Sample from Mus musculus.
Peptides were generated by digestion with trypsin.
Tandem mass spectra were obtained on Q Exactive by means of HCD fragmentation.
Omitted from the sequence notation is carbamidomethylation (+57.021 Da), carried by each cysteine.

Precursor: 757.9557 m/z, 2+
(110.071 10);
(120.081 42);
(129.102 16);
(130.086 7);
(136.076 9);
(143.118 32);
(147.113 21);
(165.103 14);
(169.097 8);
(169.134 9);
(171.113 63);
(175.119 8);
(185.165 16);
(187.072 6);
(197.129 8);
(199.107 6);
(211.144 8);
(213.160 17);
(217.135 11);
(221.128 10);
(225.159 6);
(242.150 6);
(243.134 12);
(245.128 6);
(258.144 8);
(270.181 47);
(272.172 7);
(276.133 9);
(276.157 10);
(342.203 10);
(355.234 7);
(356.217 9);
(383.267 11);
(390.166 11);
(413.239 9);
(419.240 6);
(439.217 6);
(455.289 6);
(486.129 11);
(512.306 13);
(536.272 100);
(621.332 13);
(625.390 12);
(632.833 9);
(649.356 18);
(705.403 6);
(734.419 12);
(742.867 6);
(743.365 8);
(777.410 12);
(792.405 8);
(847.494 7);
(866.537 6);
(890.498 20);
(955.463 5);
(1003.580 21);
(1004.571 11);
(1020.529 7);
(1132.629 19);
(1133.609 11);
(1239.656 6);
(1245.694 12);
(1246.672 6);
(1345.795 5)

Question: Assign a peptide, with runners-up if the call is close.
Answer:
1. AVVLELLQIPYEK: confident

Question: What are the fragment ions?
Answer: y1-H2O at 129.102, y1-NH3 at 130.086, immonium Y at 136.076, a2 at 143.118, y1 at 147.113, b2 at 171.113, internal VL-CO at 185.165, internal IP at 211.144, internal VL at 213.160, internal LQ at 242.150, internal LE at 243.134, y2-H2O at 258.144, b3 at 270.181, y2 at 276.157, internal VLE at 342.203, internal LLQ at 355.234, internal LEL at 356.217, b4 at 383.267, internal PYE at 390.166, y3 at 439.217, internal VLEL at 455.289, b5 at 512.306, y4 at 536.272, b6 at 625.390, y5 at 649.356, y6 at 777.410, b8 at 866.537, y7 at 890.498, y8 at 1003.580, y9 at 1132.629, y10 at 1245.694

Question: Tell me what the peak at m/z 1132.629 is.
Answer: The peak at m/z 1132.629 is assigned to y9, which represents the last 9 residues (ELLQIPYEK), charge 1+.

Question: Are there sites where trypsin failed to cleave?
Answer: Count: 0.

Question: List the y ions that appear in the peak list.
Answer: y1, y2, y3, y4, y5, y6, y7, y8, y9 and y10.

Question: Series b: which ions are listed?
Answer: b2, b3, b4, b5, b6 and b8.